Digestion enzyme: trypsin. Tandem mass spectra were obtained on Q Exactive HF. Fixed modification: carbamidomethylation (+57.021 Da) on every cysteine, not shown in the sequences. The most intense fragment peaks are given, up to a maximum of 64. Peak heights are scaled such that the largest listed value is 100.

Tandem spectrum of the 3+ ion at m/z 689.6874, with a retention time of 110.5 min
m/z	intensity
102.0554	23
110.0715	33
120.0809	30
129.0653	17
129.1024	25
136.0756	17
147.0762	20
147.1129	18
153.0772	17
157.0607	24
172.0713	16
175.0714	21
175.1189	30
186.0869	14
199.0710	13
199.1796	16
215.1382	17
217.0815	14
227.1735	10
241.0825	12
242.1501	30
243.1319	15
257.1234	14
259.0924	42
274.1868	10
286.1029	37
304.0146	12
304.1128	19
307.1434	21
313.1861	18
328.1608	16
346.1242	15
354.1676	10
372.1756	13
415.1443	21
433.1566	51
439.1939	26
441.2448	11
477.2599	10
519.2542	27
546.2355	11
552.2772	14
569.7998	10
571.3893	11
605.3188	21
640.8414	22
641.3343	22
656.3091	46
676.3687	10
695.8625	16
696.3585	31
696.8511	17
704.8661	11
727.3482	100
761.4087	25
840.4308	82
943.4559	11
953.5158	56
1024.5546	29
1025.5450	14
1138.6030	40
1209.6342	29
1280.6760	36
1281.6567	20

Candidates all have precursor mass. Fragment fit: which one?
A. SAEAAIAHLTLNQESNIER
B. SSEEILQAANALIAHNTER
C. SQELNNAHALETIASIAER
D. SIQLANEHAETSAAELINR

Candidate B, SSEEILQAANALIAHNTER.

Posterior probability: 0.99
Fragment annotation:
mz,ion
102.06,imm. E
110.07,imm. H
147.08,a2
157.06,b2-H2O
175.07,b2
175.12,y1
186.09,AN internal
199.07,SE-H2O internal
199.18,IL-CO internal
215.14,EI-CO internal
217.08,SE internal
227.17,IL internal
241.08,EE-H2O internal
242.15,LQ internal
243.13,EI internal
257.12,AAN internal
259.09,EE internal
286.10,b3-H2O
304.11,b3
313.19,LQA internal
328.16,AANA internal
346.12,SEE internal
354.17,EEI-H2O internal
372.18,EEI internal
415.14,b4-H2O
433.16,b4
477.26,y8++
519.25,y4
546.24,b5
569.80,y10++
605.32,y11++
640.84,y12++
656.31,y5
695.86,y13-H2O++
696.36,y13-NH3++
704.87,y13++
727.35,y6
761.41,y14++
840.43,y7
953.52,y8
1024.55,y9
1138.60,y10
1209.63,y11
1280.68,y12